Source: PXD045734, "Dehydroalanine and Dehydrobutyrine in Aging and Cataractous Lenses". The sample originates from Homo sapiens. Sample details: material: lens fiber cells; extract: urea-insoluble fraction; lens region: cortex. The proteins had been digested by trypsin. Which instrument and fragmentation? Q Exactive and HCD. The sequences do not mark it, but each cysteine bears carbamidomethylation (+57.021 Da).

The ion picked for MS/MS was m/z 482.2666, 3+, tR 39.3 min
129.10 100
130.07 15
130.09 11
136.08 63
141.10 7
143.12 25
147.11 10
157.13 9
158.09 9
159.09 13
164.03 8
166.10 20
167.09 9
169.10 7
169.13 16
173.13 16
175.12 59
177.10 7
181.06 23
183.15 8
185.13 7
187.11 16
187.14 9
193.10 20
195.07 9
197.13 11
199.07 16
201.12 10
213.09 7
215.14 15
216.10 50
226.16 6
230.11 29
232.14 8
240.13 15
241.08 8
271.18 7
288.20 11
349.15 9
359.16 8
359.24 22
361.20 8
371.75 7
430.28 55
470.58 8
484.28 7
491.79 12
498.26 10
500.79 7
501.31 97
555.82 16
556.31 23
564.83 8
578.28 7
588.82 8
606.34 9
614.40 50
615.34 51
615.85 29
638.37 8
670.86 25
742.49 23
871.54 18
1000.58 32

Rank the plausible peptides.
SQTQEEKLAAALR, very strong, 99%

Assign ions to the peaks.
int LA-CO (157.13); y1-NH3 (158.09); y1 (175.12); int LA (185.13); b2-NH3 (199.07); b2 (216.10); int QT (230.11); y2-NH3 (271.18); y2 (288.20); int TQE (359.16); y3 (359.24); y7^2 (371.75); y4 (430.28); y9-H2O^2 (491.79); y9^2 (500.79); y5 (501.31); y10-H2O^2 (555.82); y10-NH3^2 (556.31); y10^2 (564.83); y11-H2O^2 (606.34); y6 (614.40); y12-NH3^2 (670.86); y7 (742.49); y8 (871.54); y9 (1000.58)

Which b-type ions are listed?
b2.